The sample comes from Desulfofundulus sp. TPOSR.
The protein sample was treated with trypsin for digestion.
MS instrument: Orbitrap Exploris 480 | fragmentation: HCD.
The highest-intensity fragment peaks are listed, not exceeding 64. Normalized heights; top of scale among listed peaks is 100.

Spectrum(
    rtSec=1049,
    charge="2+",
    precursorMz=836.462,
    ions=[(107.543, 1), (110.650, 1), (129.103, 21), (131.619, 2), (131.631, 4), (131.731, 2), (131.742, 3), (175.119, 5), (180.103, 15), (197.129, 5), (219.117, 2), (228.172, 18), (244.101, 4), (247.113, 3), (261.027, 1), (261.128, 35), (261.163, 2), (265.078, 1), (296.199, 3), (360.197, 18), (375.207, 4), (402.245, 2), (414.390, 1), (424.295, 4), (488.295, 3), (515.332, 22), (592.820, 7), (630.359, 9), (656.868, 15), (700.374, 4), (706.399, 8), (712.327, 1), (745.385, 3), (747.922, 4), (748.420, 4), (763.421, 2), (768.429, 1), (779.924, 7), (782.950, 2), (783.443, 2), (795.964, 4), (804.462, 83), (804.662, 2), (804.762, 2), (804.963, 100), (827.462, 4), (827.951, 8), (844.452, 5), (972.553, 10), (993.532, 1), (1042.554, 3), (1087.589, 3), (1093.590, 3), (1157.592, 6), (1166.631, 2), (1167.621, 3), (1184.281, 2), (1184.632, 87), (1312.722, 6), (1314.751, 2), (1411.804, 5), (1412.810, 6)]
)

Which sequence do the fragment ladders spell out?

Given a precursor m/z of 836.462 and a charge of 2+, the neutral mass equals 1670.909 Da.

For the y series, read from the C-terminus and start from water plus a proton (19.018):
y1 175.119: +156.101 = R
y 402.245: +227.126 = maybe A + R, or L/I + N, or Q + V; order not shown
y 515.332: +113.087 = L/I
y 630.359: +115.027 = D
y 745.385: +115.026 = D
y 844.452: +99.067 = V
y 972.553: +128.101 = K
y 1087.589: +115.036 = D
y 1184.632: +97.043 = P
y 1312.722: +128.090 = K
y 1411.804: +99.082 = V
Spacing between the final y ion and MH+: 260.11 = maybe L/I + M(+15.99), or P + Y; order not shown

Beginning at a proton (1.007), read the b ions from the N-terminus:
b2 261.128: +260.121 = maybe L/I + M(+15.99), or P + Y; order not shown
b3 360.197: +99.069 = V
b4 488.295: +128.098 = K
b6 700.374: +212.079 = maybe D + P; order not shown
b 1042.554: +342.180 = maybe R + W; order not shown
b 1157.592: +115.038 = D

Together the steps give [260.121]VKPDKVDDL[227.126]R, with each open stretch written as its mass. I and L are not distinguished.

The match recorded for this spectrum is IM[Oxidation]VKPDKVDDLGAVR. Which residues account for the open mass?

260.121: IM[Oxidation], 260.119 by calculation
227.126: GAV, 227.127 by calculation
The peptide's calculated mass is 1670.903 Da.

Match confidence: 0.99
Fragment ions: y_1 175.119 | b_2-CH4SO 197.129 | int. M[Oxidation]V-CO 219.117 | int. VK 228.172 | int. M[Oxidation]V 247.113 | b_2 261.128 | b_3-CH4SO 296.199 | b_3 360.197 | int. M[Oxidation]VK 375.207 | y_4 402.245 | b_4-CH4SO 424.295 | b_4 488.295 | y_5 515.332 | y_11^2 592.820 | y_6 630.359 | y_12^2 656.868 | b_6 700.374 | y_13^2 706.399 | y_7 745.385 | y_14-CH4SO^2 747.922 | y_14-CH4SO^2 M+1 748.420 | y_14^2 779.924 | parent-CH4SO^2 804.462 | parent-CH4SO^2 M+1 804.963 | parent-H2O^2 827.462 | parent-NH3^2 827.951 | y_8 844.452 | y_9 972.553 | b_9 1042.554 | y_10 1087.589 | b_10-CH4SO 1093.590 | b_10 1157.592 | y_11-H2O 1166.631 | y_11-NH3 1167.621 | y_11 1184.632 | y_12 1312.722 | y_13 1411.804 | y_13 M+1 1412.810